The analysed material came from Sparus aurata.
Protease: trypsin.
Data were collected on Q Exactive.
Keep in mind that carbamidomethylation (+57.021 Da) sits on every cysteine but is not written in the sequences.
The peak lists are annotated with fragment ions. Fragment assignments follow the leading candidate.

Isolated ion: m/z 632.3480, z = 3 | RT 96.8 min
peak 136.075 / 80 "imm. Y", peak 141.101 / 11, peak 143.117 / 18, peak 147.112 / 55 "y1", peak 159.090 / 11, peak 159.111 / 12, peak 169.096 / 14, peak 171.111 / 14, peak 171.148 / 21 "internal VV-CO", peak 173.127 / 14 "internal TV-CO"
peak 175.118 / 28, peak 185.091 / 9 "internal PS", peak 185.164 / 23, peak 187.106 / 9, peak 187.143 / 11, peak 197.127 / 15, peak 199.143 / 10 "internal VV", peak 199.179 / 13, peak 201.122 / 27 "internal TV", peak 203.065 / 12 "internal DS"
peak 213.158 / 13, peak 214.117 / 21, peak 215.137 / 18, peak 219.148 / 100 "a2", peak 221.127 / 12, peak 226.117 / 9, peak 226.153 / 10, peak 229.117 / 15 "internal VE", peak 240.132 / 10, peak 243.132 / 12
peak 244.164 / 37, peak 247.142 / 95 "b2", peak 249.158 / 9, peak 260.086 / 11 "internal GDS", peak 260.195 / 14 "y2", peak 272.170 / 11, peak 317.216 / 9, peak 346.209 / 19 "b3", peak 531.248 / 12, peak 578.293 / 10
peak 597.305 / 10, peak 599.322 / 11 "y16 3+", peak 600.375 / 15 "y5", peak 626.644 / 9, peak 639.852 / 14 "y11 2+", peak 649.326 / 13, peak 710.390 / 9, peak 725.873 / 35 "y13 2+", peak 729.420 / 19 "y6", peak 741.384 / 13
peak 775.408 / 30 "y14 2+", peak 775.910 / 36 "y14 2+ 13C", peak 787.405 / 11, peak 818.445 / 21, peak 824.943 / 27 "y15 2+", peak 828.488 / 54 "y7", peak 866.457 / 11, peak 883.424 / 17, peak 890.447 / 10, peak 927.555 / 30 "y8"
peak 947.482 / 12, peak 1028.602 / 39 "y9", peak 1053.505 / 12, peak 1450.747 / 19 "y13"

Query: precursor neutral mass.
M = (m/z − 1.00728) × 3 = 1894.022 Da.

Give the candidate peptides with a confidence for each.
VFVVGDSYTVVERPSLK
Match confidence: very strong, 99%